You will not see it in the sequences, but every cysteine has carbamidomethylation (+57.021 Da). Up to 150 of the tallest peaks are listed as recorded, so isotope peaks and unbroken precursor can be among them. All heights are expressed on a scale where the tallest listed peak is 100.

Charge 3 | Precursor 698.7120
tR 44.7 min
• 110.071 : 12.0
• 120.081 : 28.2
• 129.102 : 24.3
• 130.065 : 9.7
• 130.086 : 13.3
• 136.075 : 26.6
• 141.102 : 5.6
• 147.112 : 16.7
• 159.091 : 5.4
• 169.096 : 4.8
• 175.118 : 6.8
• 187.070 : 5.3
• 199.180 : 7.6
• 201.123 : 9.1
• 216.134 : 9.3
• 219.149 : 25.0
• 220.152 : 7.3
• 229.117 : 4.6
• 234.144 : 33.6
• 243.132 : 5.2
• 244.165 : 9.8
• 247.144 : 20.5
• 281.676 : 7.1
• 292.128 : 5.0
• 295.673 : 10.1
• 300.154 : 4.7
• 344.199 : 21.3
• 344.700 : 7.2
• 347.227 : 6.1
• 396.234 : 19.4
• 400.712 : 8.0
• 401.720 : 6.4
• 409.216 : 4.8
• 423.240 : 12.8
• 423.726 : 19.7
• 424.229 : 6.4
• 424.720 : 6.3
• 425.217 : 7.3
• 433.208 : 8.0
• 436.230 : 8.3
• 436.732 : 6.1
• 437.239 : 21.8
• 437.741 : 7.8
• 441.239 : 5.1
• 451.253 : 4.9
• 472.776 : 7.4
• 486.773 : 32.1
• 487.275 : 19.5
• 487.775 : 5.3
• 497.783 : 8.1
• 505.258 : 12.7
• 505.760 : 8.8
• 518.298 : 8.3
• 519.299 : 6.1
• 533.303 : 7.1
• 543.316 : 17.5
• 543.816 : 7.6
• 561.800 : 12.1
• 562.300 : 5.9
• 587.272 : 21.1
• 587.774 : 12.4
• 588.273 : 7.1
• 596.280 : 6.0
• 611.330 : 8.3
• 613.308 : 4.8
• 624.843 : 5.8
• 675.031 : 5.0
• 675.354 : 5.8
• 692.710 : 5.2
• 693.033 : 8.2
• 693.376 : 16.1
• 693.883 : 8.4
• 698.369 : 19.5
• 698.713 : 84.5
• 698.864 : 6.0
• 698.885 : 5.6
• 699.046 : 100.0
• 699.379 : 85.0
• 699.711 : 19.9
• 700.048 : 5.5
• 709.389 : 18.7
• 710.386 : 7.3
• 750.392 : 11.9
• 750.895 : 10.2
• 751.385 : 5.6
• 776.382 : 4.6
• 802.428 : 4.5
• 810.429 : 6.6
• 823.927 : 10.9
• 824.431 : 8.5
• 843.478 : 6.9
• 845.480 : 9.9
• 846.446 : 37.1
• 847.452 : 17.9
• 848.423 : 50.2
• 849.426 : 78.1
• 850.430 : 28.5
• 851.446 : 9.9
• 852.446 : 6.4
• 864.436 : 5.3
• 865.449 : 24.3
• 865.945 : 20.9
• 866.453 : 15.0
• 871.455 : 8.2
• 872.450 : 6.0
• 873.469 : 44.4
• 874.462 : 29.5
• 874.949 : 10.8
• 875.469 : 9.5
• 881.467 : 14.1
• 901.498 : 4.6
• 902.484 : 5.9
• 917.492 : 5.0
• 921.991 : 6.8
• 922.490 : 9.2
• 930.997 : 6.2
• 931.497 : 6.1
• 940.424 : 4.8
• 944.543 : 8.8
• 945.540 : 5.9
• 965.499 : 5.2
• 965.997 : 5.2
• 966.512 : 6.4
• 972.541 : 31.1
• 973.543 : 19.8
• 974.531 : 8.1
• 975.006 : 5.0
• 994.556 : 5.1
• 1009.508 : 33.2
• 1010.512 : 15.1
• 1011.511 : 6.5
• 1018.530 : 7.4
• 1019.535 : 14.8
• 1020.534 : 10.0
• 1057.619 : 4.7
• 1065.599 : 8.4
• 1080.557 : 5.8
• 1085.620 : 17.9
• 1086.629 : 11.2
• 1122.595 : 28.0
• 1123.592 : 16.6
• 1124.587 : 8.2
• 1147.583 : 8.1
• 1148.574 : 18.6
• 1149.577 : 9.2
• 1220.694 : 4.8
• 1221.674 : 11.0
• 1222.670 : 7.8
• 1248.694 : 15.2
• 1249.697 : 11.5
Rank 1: APARPPPWVLYHNFTISK, 0.98
Chemical formula: C101H148N26O23 | Precursor error: -3.3 ppm | Intensity explained: 66% | Taxon: Homo sapiens | Precursor neutral mass: 2093.114 Da | Order taken from the database: A3-R4
Peak labels: imm H (110.071), imm F (120.081), y1-H2O (129.102), y1-NH3 (130.086), imm Y (136.075), a2 (141.102), y1 (147.112), imm W (159.091), b2 (169.096), int(IS) (201.123), y2-H2O (216.134), y2 (234.144), b5 2+ (247.144), b6 2+ (295.673), b7 2+ (344.199), b7 2+ M+1 (344.700), y3 (347.227), b4 (396.234), y7 2+ (423.726), y7 2+ M+1 (424.229), b8 2+ (437.239), b8 2+ M+1 (437.741), b9 2+ (486.773), b9 2+ M+1 (487.275), b9 2+ M+2 (487.775), y8 2+ (505.258), y8 2+ M+1 (505.760), int(PARPP) (519.299), b10 2+ (543.316), b10 2+ M+1 (543.816), y9 2+ (561.800), int(WVLY) (562.300), y10 2+ (611.330), b11 2+ (624.843), y17 3+ (675.031), p-H2O 3+ (692.710), p-NH3 3+ (693.033), b12 2+ (693.376), b12 2+ M+1 (693.883), p 3+ (698.713), p 3+ M+1 (699.046), p 3+ M+2 (699.379), p 3+ M+3 (699.711), y6 (709.389), y6 M+1 (710.386), b13 2+ (750.392), b13 2+ M+1 (750.895), b14 2+ (823.927), b14 2+ M+1 (824.431), a8 (845.480), y7 (846.446), y7 M+1 (847.452), b15-H2O 2+ (865.449), b15-H2O 2+ M+1 (865.945), b15-H2O 2+ M+2 (866.453), b8 (873.469), b15 2+ (874.462), b16-H2O 2+ (921.991), b16-NH3 2+ (922.490), b16 2+ (930.997), b16 2+ M+1 (931.497), a9 (944.543), a9 M+1 (945.540), b17-H2O 2+ (965.499), b17-H2O 2+ M+1 (965.997), b9 (972.541), b9 M+1 (973.543), y8 (1009.508), y8 M+1 (1010.512), y8 M+2 (1011.511), b10 (1085.620), b10 M+1 (1086.629), y9 (1122.595), y9 M+1 (1123.592), y9 M+2 (1124.587), a11 (1220.694), y10 (1221.674), y10 M+1 (1222.670), b11 (1248.694), b11 M+1 (1249.697)

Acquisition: Organism(s): Homo sapiens. Proteins were proteolysed with trypsin. Note that fragmentation was by HCD.